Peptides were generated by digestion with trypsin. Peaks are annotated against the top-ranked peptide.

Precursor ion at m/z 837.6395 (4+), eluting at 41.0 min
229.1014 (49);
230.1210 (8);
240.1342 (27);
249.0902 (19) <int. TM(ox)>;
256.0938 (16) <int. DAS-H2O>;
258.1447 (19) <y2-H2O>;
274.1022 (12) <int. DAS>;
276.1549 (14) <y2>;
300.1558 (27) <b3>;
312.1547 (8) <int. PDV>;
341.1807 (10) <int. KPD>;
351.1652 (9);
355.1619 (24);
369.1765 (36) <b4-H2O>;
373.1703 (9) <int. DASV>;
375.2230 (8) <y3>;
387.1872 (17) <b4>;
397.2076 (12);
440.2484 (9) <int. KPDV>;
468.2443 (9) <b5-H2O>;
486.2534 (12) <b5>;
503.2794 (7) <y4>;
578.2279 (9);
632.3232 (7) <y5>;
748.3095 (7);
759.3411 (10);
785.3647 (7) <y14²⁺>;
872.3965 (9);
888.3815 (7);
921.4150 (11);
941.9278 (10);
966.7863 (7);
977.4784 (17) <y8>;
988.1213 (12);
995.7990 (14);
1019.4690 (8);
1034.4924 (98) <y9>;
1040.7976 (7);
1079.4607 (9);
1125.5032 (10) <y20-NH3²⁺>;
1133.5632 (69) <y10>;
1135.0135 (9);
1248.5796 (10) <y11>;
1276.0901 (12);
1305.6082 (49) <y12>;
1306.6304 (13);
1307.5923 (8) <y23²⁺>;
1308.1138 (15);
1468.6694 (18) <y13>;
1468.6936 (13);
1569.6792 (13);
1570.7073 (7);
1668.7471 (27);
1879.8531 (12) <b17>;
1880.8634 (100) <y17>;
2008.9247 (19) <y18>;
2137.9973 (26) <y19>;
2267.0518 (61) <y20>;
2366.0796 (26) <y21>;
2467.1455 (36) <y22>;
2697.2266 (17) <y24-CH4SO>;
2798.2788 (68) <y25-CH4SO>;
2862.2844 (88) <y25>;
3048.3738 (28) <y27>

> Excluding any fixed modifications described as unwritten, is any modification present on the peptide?
Yes, record oxidation on M7, oxidation on M8 and carbamidomethylation on C24.

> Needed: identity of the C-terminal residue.
K = lysine.

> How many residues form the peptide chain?
It contains 30 residues.

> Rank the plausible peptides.
IDASVTM(ox)M(ox)TVEEKPDVTYGDVGGC(cam)KEQVEK 99%

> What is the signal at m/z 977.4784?
m/z 977.4784, ion y8, the last 8 residues (GCKEQVEK), charge 1+.

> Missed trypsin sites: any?
The enzyme failed to cut after K25, giving a count of 1.

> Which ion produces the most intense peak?
The peak at m/z 1880.8634 belongs to y17, i.e. the last 17 residues (PDVTYGDVGGCKEQVEK), charge 1+.

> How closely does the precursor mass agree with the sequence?
The theoretical value, m/z 837.6386, yields a relative error of +1.0 ppm.